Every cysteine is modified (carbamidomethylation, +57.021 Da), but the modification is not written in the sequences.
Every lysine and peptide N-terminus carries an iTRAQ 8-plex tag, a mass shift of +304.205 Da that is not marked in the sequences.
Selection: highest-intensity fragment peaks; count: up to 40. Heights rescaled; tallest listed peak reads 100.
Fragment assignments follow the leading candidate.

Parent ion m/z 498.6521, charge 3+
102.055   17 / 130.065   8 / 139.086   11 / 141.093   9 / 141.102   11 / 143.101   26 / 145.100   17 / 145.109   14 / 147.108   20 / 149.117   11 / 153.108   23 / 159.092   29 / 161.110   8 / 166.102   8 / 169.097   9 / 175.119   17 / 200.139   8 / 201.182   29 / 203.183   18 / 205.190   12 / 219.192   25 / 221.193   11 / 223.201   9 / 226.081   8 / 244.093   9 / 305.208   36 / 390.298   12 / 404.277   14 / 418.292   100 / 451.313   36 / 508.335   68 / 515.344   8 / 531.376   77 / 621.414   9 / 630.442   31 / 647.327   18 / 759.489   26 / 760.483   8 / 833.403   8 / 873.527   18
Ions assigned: 102.055 = imm. E; 305.208 = tag ion; 390.298 = a1; 418.292 = b1; 451.313 = y1; 508.335 = y2; 531.376 = b2; 621.414 = y3; 630.442 = b3; 759.489 = b4; 873.527 = b5
Rank 1: ILVENLGK [0.99]
Modified residues: only the fixed ones
Monoisotopic mass: 1492.9438 Da
Precursor mass error: -6.3 ppm
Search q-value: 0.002

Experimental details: The digesting enzyme was trypsin. The spectra were recorded on Q Exactive.